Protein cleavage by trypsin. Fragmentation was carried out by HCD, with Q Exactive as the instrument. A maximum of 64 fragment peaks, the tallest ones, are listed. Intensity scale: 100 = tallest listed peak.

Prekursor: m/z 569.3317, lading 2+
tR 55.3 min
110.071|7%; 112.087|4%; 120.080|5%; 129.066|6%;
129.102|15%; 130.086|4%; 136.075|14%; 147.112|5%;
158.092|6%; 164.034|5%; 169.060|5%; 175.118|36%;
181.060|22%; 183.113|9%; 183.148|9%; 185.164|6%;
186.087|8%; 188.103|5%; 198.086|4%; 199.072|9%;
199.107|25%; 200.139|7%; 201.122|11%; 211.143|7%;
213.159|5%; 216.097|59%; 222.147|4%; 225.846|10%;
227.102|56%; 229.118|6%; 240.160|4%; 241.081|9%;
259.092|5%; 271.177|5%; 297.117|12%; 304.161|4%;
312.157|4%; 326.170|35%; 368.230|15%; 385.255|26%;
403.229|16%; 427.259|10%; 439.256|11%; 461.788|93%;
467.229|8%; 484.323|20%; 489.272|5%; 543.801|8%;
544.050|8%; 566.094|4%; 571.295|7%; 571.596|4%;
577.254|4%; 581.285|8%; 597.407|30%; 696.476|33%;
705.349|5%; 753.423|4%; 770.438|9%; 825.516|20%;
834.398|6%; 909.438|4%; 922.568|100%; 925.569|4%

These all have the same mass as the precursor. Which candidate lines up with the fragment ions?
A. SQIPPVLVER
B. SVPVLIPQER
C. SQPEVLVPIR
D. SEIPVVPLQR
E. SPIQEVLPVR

Answer: C, SQPEVLVPIR.

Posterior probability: 0.99
Peak labels:
112.087 imm(R-17)
158.092 y1-17
175.118 y1
183.148 int PI-28
185.164 int VL-28
188.103 a2
198.086 b2-18
199.072 b2-17
199.107 int PE-28
201.122 int EV-28
211.143 int PI
213.159 int VL
216.097 b2
227.102 int PE
229.118 int EV
271.177 y2-17
326.170 int PEV
368.230 y3-17
385.255 y3
439.256 int PEVL
461.788 y8^2+
484.323 y4
597.407 y5
696.476 y6
825.516 y7
922.568 y8